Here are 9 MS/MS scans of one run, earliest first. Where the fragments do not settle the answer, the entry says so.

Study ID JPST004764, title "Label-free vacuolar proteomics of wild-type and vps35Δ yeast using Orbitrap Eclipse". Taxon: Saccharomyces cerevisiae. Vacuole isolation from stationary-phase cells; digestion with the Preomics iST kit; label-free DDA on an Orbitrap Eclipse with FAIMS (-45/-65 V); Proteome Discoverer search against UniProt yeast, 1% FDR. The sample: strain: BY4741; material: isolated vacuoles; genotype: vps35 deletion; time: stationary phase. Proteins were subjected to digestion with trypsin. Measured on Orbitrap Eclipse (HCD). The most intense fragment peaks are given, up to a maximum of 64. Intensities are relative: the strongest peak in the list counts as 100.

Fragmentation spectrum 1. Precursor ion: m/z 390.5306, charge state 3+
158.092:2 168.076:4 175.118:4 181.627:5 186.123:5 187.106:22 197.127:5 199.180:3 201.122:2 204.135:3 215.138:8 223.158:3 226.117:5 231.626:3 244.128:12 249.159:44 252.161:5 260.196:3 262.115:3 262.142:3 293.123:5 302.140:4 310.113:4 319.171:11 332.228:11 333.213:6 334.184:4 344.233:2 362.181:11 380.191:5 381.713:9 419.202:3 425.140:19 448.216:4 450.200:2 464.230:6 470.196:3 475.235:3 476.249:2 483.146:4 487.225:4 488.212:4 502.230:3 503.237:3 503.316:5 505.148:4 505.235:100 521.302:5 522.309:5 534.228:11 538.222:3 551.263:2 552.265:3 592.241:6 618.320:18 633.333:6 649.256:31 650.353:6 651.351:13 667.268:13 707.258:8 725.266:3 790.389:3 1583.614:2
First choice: ELHGDDIGK(+58.01)K - very low / ELHGDDIGKK(+58.01) - very low
Explained peaks for the leading candidate:
158.092 2 n/a
168.076 4 n/a
175.118 4 n/a
181.627 5 n/a
186.123 5 n/a
187.106 22 y_3-NH3^2
197.127 5 n/a
199.180 3 n/a
201.122 2 n/a
204.135 3 n/a
215.138 8 a_2
223.158 3 n/a
226.117 5 n/a
231.626 3 n/a
244.128 12 n/a
249.159 44 n/a
252.161 5 y_4^2
260.196 3 n/a
262.115 3 n/a
262.142 3 n/a
293.123 5 n/a
302.140 4 n/a
310.113 4 HGD internal
319.171 11 n/a
332.228 11 n/a
333.213 6 y_2
334.184 4 n/a
344.233 2 n/a
362.181 11 b_3-H2O
380.191 5 b_3
381.713 9 n/a
419.202 3 b_4-H2O
425.140 19 HGDD internal
448.216 4 n/a
450.200 2 n/a
464.230 6 y_8^2
470.196 3 n/a
475.235 3 n/a
476.249 2 n/a
483.146 4 n/a
487.225 4 n/a
488.212 4 n/a
502.230 3 n/a
503.237 3 b_9-H2O^2
503.316 5 y_4
505.148 4 n/a
505.235 100 n/a
521.302 5 n/a
522.309 5 n/a
534.228 11 b_5-H2O
538.222 3 n/a
551.263 2 n/a
552.265 3 n/a
592.241 6 n/a
618.320 18 n/a
633.333 6 n/a
649.256 31 b_6-H2O
650.353 6 n/a
651.351 13 n/a
667.268 13 b_6
707.258 8 n/a
725.266 3 n/a
790.389 3 y_7
1583.614 2 n/a

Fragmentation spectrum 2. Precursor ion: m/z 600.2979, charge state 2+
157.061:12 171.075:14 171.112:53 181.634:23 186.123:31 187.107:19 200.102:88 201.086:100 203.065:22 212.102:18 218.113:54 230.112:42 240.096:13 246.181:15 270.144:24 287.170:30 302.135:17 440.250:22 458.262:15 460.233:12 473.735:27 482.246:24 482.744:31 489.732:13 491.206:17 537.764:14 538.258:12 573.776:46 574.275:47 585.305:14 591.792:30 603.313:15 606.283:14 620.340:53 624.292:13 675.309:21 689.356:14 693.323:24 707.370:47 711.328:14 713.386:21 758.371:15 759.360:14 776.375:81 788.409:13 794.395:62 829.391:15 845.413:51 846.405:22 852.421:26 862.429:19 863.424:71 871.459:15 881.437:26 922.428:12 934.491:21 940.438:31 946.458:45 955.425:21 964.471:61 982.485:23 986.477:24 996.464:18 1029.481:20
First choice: AVTK(+57.02)YSSSTQA - moderate
Explained peaks:
157.061 12 n/a
171.075 14 n/a
171.112 53 b_2
181.634 23 n/a
186.123 31 n/a
187.107 19 n/a
200.102 88 y_2-H2O
201.086 100 y_2-NH3
203.065 22 n/a
212.102 18 n/a
218.113 54 y_2
230.112 42 n/a
240.096 13 n/a
246.181 15 n/a
270.144 24 n/a
287.170 30 n/a
302.135 17 y_3-NH3
440.250 22 b_4-NH3
458.262 15 n/a
460.233 12 n/a
473.735 27 n/a
482.246 24 n/a
482.744 31 b_9-H2O^2
489.732 13 n/a
491.206 17 n/a
537.764 14 n/a
538.258 12 n/a
573.776 46 n/a
574.275 47 n/a
585.305 14 n/a
591.792 30 prec-NH3^2
603.313 15 b_5-NH3
606.283 14 n/a
620.340 53 b_5
624.292 13 n/a
675.309 21 n/a
689.356 14 b_6-H2O
693.323 24 n/a
707.370 47 b_6
711.328 14 n/a
713.386 21 n/a
758.371 15 n/a
759.360 14 n/a
776.375 81 n/a
788.409 13 n/a
794.395 62 b_7
829.391 15 n/a
845.413 51 n/a
846.405 22 n/a
852.421 26 n/a
862.429 19 n/a
863.424 71 b_8-H2O
871.459 15 n/a
881.437 26 b_8
922.428 12 n/a
934.491 21 n/a
940.438 31 n/a
946.458 45 n/a
955.425 21 n/a
964.471 61 b_9-H2O
982.485 23 b_9
986.477 24 n/a
996.464 18 n/a
1029.481 20 y_9

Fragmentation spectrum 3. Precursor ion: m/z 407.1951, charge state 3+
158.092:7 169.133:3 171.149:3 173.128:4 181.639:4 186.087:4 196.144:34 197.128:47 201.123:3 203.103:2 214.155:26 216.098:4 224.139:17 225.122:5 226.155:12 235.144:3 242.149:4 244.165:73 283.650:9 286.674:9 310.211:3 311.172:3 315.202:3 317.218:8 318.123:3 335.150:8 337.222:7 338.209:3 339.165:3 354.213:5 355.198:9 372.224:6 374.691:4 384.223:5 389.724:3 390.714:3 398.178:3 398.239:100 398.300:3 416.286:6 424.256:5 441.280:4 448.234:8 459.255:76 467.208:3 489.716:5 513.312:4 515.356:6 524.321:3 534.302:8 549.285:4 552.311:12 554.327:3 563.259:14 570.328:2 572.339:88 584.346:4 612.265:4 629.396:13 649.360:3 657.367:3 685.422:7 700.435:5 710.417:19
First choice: QLDDK(+57.02)DIC(+57.02)R - low
Explained peaks:
158.092 7 y_1-NH3
169.133 3 n/a
171.149 3 n/a
173.128 4 n/a
181.639 4 n/a
186.087 4 n/a
196.144 34 n/a
197.128 47 n/a
201.123 3 n/a
203.103 2 n/a
214.155 26 a_2
216.098 4 n/a
224.139 17 b_2-H2O
225.122 5 b_2-NH3
226.155 12 n/a
235.144 3 n/a
242.149 4 b_2
244.165 73 n/a
283.650 9 n/a
286.674 9 n/a
310.211 3 n/a
311.172 3 n/a
315.202 3 n/a
317.218 8 n/a
318.123 3 y_2-NH3
335.150 8 y_2
337.222 7 n/a
338.209 3 n/a
339.165 3 b_3-H2O
354.213 5 n/a
355.198 9 n/a
372.224 6 n/a
374.691 4 y_5^2
384.223 5 n/a
389.724 3 n/a
390.714 3 n/a
398.178 3 n/a
398.239 100 n/a
398.300 3 n/a
416.286 6 n/a
424.256 5 n/a
441.280 4 n/a
448.234 8 y_3
459.255 76 n/a
467.208 3 n/a
489.716 5 y_7^2
513.312 4 n/a
515.356 6 n/a
524.321 3 n/a
534.302 8 n/a
549.285 4 n/a
552.311 12 n/a
554.327 3 n/a
563.259 14 y_4
570.328 2 n/a
572.339 88 n/a
584.346 4 n/a
612.265 4 n/a
629.396 13 n/a
649.360 3 n/a
657.367 3 n/a
685.422 7 n/a
700.435 5 n/a
710.417 19 n/a

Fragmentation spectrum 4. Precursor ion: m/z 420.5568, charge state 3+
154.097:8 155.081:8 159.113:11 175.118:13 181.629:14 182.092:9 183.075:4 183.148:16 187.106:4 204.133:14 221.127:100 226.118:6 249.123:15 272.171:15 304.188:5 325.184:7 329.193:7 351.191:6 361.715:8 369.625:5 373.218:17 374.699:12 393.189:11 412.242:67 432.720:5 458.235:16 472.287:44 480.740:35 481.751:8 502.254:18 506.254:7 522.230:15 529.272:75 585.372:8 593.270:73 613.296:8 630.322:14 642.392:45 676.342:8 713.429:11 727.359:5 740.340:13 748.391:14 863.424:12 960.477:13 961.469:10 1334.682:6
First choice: ISVPDGK(+57.02)TTER - low
Explained peaks:
154.097 8 n/a
155.081 8 n/a
159.113 11 n/a
175.118 13 y_1
181.629 14 n/a
182.092 9 n/a
183.075 4 n/a
183.148 16 n/a
187.106 4 n/a
204.133 14 n/a
221.127 100 n/a
226.118 6 n/a
249.123 15 n/a
272.171 15 n/a
304.188 5 n/a
325.184 7 n/a
329.193 7 n/a
351.191 6 n/a
361.715 8 n/a
369.625 5 n/a
373.218 17 n/a
374.699 12 y_6^2
393.189 11 n/a
412.242 67 n/a
432.720 5 n/a
458.235 16 n/a
472.287 44 n/a
480.740 35 y_8^2
481.751 8 n/a
502.254 18 n/a
506.254 7 y_4
522.230 15 n/a
529.272 75 n/a
585.372 8 n/a
593.270 73 n/a
613.296 8 n/a
630.322 14 n/a
642.392 45 n/a
676.342 8 n/a
713.429 11 n/a
727.359 5 n/a
740.340 13 n/a
748.391 14 y_6
863.424 12 y_7
960.477 13 y_8
961.469 10 n/a
1334.682 6 n/a

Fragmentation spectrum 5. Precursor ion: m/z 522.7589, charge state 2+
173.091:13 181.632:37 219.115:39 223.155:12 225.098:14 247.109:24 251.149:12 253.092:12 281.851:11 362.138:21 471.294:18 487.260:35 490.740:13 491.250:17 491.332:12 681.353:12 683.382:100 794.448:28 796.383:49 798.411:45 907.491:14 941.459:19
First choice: M(+15.99)VDPVPNTR - moderate
Explained peaks:
173.091 13 n/a
181.632 37 n/a
219.115 39 a_2
223.155 12 n/a
225.098 14 n/a
247.109 24 b_2
251.149 12 n/a
253.092 12 n/a
281.851 11 n/a
362.138 21 b_3
471.294 18 n/a
487.260 35 y_4
490.740 13 n/a
491.250 17 n/a
491.332 12 n/a
681.353 12 n/a
683.382 100 y_6
794.448 28 n/a
796.383 49 n/a
798.411 45 y_7
907.491 14 n/a
941.459 19 n/a

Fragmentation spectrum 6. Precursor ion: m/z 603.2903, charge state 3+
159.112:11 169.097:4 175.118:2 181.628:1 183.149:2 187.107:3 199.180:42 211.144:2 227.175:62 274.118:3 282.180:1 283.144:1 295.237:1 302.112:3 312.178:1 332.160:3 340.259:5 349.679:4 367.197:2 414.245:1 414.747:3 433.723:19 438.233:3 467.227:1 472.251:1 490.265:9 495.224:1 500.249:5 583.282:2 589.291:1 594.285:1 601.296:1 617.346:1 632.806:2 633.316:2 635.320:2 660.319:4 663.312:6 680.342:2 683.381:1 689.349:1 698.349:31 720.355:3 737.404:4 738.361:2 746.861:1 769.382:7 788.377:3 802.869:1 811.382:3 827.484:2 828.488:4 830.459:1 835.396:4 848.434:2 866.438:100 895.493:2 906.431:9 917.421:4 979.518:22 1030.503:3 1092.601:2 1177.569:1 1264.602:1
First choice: SVEDLSFLEQGYQHR - high
Explained peaks:
159.112 11 a_2
169.097 4 b_2-H2O
175.118 2 y_1
181.628 1 n/a
183.149 2 n/a
187.107 3 b_2
199.180 42 n/a
211.144 2 n/a
227.175 62 n/a
274.118 3 n/a
282.180 1 n/a
283.144 1 n/a
295.237 1 n/a
302.112 3 n/a
312.178 1 y_2
332.160 3 n/a
340.259 5 n/a
349.679 4 n/a
367.197 2 n/a
414.245 1 n/a
414.747 3 n/a
433.723 19 n/a
438.233 3 n/a
467.227 1 n/a
472.251 1 n/a
490.265 9 n/a
495.224 1 n/a
500.249 5 n/a
583.282 2 n/a
589.291 1 y_9^2
594.285 1 n/a
601.296 1 n/a
617.346 1 n/a
632.806 2 y_10^2
633.316 2 n/a
635.320 2 n/a
660.319 4 y_5
663.312 6 n/a
680.342 2 y_11-H2O^2
683.381 1 n/a
689.349 1 y_11^2
698.349 31 n/a
720.355 3 n/a
737.404 4 n/a
738.361 2 n/a
746.861 1 y_12^2
769.382 7 n/a
788.377 3 y_6
802.869 1 y_13-NH3^2
811.382 3 y_13^2
827.484 2 n/a
828.488 4 n/a
830.459 1 n/a
835.396 4 n/a
848.434 2 n/a
866.438 100 n/a
895.493 2 n/a
906.431 9 n/a
917.421 4 y_7
979.518 22 n/a
1030.503 3 y_8
1092.601 2 n/a
1177.569 1 y_9
1264.602 1 y_10

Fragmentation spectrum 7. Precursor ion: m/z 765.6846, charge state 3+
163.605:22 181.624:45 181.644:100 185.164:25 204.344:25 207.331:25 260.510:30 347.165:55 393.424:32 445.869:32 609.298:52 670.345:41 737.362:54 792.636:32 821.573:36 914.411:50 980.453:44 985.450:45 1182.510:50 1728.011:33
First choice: DGRDLIDEAQSNGWQYVGDR isolated at M+1 - moderate / DGRDLIDEAQSN(+0.98)GWQYVGDR - very low
Explained peaks for the leading candidate:
163.605 22 n/a
181.624 45 n/a
181.644 100 n/a
185.164 25 n/a
204.344 25 n/a
207.331 25 n/a
260.510 30 n/a
347.165 55 y_3
393.424 32 n/a
445.869 32 n/a
609.298 52 y_5
670.345 41 b_6
737.362 54 y_6
792.636 32 n/a
821.573 36 n/a
914.411 50 b_8
980.453 44 y_8
985.450 45 b_9
1182.510 50 n/a
1728.011 33 n/a

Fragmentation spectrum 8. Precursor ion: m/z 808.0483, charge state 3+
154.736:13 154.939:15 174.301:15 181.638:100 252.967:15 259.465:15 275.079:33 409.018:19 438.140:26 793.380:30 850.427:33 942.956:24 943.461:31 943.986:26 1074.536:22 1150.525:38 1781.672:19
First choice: C(+57.02)NYVWLLGQHPNNFSDLESK isolated at M+1 - high
Explained peaks:
154.736 13 n/a
154.939 15 n/a
174.301 15 n/a
181.638 100 n/a
252.967 15 n/a
259.465 15 n/a
275.079 33 b_2
409.018 19 n/a
438.140 26 b_3
793.380 30 y_14^2
850.427 33 n/a
942.956 24 y_16^2
943.461 31 y_16^2 M+1
943.986 26 n/a
1074.536 22 n/a
1150.525 38 y_10
1781.672 19 n/a

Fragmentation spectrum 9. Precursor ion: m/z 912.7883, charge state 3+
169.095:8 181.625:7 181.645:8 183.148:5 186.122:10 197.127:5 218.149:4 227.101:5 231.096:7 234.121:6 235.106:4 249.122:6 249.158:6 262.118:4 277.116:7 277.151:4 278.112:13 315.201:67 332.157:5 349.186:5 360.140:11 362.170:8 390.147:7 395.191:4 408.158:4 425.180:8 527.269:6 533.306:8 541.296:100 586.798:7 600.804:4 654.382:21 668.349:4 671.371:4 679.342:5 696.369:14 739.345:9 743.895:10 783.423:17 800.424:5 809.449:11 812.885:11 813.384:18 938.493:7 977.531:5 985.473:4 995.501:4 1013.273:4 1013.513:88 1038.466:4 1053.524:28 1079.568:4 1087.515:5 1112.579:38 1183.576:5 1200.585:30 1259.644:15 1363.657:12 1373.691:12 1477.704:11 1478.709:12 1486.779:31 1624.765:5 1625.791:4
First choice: LYK(+57.02)AYLEDFYNFVTEEIPEPAK - moderate
Explained peaks:
169.095 8 PA internal
181.625 7 n/a
181.645 8 n/a
183.148 5 n/a
186.122 10 n/a
197.127 5 n/a
218.149 4 y_2
227.101 5 PE internal
231.096 7 TE internal
234.121 6 NF-CO internal
235.106 4 AY internal
249.122 6 n/a
249.158 6 a_2
262.118 4 NF internal
277.116 7 n/a
277.151 4 b_2
278.112 13 YN internal
315.201 67 y_3
332.157 5 n/a
349.186 5 YK(+57.02) internal
360.140 11 TEE internal
362.170 8 n/a
390.147 7 n/a
395.191 4 PEPA internal
408.158 4 n/a
425.180 8 FYN internal
527.269 6 b_8^2
533.306 8 b_4
541.296 100 y_5
586.798 7 n/a
600.804 4 b_9^2
654.382 21 y_6
668.349 4 n/a
671.371 4 n/a
679.342 5 b_5-NH3
696.369 14 b_5
739.345 9 b_11^2
743.895 10 n/a
783.423 17 y_7
800.424 5 n/a
809.449 11 b_6
812.885 11 b_12^2
813.384 18 b_12^2 M+1
938.493 7 b_7
977.531 5 n/a
985.473 4 n/a
995.501 4 y_9-H2O
1013.273 4 n/a
1013.513 88 y_9
1038.466 4 n/a
1053.524 28 b_8
1079.568 4 n/a
1087.515 5 n/a
1112.579 38 y_10
1183.576 5 b_9-NH3
1200.585 30 b_9
1259.644 15 y_11
1363.657 12 b_10
1373.691 12 y_12
1477.704 11 b_11
1478.709 12 b_11 M+1
1486.779 31 n/a
1624.765 5 b_12
1625.791 4 n/a